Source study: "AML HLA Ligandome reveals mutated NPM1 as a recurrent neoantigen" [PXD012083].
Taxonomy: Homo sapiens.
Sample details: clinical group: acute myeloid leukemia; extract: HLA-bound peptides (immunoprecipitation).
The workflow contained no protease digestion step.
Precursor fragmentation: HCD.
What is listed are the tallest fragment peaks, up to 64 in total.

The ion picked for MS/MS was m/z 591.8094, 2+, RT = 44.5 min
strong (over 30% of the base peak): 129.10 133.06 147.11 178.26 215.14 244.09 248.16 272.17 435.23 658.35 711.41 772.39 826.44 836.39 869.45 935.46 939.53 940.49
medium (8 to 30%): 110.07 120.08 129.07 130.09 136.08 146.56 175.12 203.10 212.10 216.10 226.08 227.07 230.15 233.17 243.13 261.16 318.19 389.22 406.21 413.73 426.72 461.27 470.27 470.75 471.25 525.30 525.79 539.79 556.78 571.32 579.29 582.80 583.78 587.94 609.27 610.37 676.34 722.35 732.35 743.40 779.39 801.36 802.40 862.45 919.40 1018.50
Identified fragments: 110.07 [imm H], 129.10 [y1-H2O], 130.09 [y1-NH3], 147.11 [y1], 216.10 [a2], 226.08 [b2-H2O], 227.07 [b2-NH3], 230.15 [y2-H2O], 244.09 [b2], 248.16 [y2], 413.73 [y7(2+)], 461.27 [y4], 470.27 [y8(2+)], 525.30 [y9-H2O(2+)], 525.79 [y9-NH3(2+)], 582.80 [precursor-H2O(2+)], 609.27 [b5], 711.41 [y6], 722.35 [b6], 826.44 [y7], 836.39 [b7], 935.46 [b8], 939.53 [y8], 1018.50 [b9-H2O]
Suggested sequence: DQLDHLNVTK (99%)
Formula: C50H83N15O18
Monoisotopic mass: 1181.6041 Da
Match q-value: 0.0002
Source protein: Large ribosomal subunit protein mL63 (MRPL57, Q9BQC6)
Position in protein: 90-99
Order not fixed by the main ion series: D1-Q2